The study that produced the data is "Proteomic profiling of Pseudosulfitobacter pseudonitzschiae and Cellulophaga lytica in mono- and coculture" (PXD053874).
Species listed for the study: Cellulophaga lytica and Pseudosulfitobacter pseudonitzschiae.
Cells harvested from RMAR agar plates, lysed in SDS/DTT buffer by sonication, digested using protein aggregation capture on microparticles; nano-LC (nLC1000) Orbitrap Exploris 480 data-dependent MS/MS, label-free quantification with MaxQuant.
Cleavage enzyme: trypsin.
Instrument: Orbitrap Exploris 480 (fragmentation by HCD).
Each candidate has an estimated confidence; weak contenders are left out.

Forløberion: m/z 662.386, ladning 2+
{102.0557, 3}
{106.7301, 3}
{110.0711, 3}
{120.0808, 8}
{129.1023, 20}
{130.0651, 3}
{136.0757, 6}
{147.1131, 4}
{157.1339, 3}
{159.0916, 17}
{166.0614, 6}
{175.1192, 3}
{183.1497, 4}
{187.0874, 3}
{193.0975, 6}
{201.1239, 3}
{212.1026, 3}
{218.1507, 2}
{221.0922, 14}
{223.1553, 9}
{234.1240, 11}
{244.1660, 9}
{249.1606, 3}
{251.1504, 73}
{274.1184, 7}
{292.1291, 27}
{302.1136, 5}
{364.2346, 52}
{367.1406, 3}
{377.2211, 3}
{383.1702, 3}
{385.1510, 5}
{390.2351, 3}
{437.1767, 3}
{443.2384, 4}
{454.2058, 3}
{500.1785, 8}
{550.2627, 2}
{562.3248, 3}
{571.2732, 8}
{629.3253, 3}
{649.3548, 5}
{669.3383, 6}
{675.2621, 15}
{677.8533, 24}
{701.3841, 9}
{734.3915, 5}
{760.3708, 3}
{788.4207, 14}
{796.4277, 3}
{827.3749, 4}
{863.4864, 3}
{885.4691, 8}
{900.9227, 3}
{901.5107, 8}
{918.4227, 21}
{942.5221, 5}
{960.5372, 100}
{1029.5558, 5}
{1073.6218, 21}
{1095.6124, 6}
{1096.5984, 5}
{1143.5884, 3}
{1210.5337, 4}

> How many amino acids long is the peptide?
13 amino acid residues.

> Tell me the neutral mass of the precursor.
The m/z less the proton mass (1.00728), all multiplied by 2, is 1322.757 Da.

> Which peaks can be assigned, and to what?
- y1 +K, 147.11
- y4 +GSV, 390.24
- y7 +STA, 649.35
- y10 +PTI, 960.54
- y11 +I, 1073.62
- b2 +LH, 251.15
- b3 +I, 364.23
- y1-H2O, 129.10
- y10-H2O, 942.52
- a2, 223.16
- internal IS, 201.12
- H immonium, 110.07

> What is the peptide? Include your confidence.
#1 LHIPTISTAGSVK | secure